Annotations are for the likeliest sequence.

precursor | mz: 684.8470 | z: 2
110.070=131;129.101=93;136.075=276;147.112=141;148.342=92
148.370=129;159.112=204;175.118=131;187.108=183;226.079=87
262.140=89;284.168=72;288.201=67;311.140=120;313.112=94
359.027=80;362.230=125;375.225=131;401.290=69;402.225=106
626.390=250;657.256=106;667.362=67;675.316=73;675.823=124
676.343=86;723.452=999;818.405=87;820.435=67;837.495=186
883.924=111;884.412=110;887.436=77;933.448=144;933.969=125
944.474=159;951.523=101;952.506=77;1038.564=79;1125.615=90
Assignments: y6 at 723.452 | y5 at 626.390 | y7 at 837.495 | y1 at 175.118 | y6++ at 362.230 | y8 at 951.523 | b3-H2O at 313.112 | y10 at 1125.615 | b2-H2O at 226.079 | precursor-NH3++ at 676.343 | y9 at 1038.564 | y3 at 401.290 | y2 at 288.201
Sequences that fit:
1. ENSSNNPPQLIR [99%]
PTMs: none
Molecular formula: C56H93N19O21
Cleavages seen: 9 of 11
Stretches of unproven order: E1-N2, P8-Q9

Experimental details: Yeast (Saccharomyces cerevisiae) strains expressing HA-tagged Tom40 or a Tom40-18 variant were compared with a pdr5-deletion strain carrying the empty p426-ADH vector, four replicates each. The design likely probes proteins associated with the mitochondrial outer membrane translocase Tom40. Experimental condition: organism: Saccharomyces cerevisiae. Proteins were cut into peptides with trypsin. Note that fragmentation was by HCD.